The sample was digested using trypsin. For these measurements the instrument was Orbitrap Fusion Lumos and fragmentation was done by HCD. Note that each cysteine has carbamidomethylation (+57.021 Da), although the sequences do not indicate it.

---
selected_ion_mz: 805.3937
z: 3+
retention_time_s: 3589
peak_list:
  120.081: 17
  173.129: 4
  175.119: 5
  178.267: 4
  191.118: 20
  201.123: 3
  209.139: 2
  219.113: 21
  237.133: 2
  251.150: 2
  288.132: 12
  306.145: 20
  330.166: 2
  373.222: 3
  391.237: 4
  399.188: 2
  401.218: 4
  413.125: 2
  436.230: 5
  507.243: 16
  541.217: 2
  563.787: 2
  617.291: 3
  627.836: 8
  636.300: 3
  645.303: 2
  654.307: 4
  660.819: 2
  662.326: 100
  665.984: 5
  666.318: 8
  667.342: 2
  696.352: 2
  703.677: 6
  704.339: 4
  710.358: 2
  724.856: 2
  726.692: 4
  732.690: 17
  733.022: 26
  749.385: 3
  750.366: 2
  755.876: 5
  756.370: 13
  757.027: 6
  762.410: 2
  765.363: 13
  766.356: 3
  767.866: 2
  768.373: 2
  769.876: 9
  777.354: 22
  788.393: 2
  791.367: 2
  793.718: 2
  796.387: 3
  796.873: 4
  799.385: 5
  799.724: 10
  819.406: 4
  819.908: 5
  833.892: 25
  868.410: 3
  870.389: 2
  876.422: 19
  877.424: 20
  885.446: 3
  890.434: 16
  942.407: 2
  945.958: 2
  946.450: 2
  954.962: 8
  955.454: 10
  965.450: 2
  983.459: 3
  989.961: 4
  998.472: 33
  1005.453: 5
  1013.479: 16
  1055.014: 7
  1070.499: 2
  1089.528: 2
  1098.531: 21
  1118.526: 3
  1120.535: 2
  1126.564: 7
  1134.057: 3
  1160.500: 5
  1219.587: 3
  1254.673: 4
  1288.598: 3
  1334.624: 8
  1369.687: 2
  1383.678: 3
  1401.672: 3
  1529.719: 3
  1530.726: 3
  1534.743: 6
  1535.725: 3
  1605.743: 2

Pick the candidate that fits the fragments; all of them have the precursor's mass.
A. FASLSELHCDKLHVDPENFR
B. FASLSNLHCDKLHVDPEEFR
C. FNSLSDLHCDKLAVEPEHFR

FASLSELHCDKLHVDPENFR, option A.

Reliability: 90%
Ions assigned: immonium F 120.081, internal-SL-28 173.129, y1 175.119, a2 191.118, internal-SL 201.123, internal-HV-28 209.139, b2 219.113, internal-HV 237.133, internal-LH 251.150, b3-18 288.132, b3 306.145, internal-LSE 330.166, b4-18 401.218, internal-HCD 413.125, y3 436.230, y8^2+ 507.243, internal-HCDK 541.217, y9^2+ 563.787, b6-18 617.291, y10^2+ 627.836, y5-17 645.303, y5 662.326, y17^3+ 703.677, y18^3+ 732.690, y18^3+ isotope 733.022, y19^3+ 756.370, y12^2+ 765.363, b13^2+ 769.876, y6 777.354, precursor-18^3+ 799.385, precursor-18^3+ isotope 799.724, b14^2+ 819.406, b14^2+ isotope 819.908, y13^2+ 833.892, b15-17^2+ 868.410, y7 876.422, y7 isotope 877.424, b8 885.446, y14^2+ 890.434, y15-18^2+ 945.958, y15-17^2+ 946.450, y15^2+ 954.962, b17^2+ 989.961, y16^2+ 998.472, y8 1013.479, y17^2+ 1055.014, y18-18^2+ 1089.528, y18^2+ 1098.531, b19^2+ 1120.535, y9 1126.564, y19^2+ 1134.057, b10 1160.500, b11 1288.598, y11 1369.687, b12-18 1383.678, b12 1401.672, y12 1529.719, y12 isotope 1530.726